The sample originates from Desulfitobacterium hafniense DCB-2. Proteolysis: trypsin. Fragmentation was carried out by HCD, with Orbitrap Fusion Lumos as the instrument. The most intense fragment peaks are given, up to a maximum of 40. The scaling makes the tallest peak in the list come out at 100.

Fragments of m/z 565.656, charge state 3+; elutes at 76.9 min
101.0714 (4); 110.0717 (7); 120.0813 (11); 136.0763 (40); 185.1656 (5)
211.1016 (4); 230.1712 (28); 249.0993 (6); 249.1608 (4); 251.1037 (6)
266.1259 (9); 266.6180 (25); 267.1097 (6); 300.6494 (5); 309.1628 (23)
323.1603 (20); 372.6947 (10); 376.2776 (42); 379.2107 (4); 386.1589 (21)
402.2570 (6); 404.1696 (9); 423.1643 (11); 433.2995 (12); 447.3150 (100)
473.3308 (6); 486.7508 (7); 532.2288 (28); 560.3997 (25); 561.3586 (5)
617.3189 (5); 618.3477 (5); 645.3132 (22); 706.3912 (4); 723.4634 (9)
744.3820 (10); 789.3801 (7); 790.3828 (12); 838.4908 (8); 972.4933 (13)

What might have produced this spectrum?
#1 HEHQIVLDYIAK[TMT6plex] - 99%

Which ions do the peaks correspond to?
Imm-Q = 101.07 | Imm-H = 110.07 | Imm-Y = 136.08 | tag ion = 230.17 | b2-H2O = 249.10 | internal-HQ = 266.13 | b4^2 = 266.62 | b2 = 267.11 | b5^2 = 323.16 | b6^2 = 372.69 | y1 = 376.28 | internal-HQI = 379.21 | b3-H2O = 386.16 | b3 = 404.17 | y2 = 447.32 | b8^2 = 486.75 | b4 = 532.23 | y3 = 560.40 | a5 = 617.32 | b5 = 645.31 | y4 = 723.46 | b6 = 744.38 | y5 = 838.49 | b8 = 972.49

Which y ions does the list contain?
y1, y2, y3, y4 and y5.

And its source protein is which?
isochorismate synthase (Dhaf_0469, B8FTY7), residues 239 to 250.

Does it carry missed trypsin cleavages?
Missed sites: 0.

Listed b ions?
b2, b3, b4, b5, b6 and b8.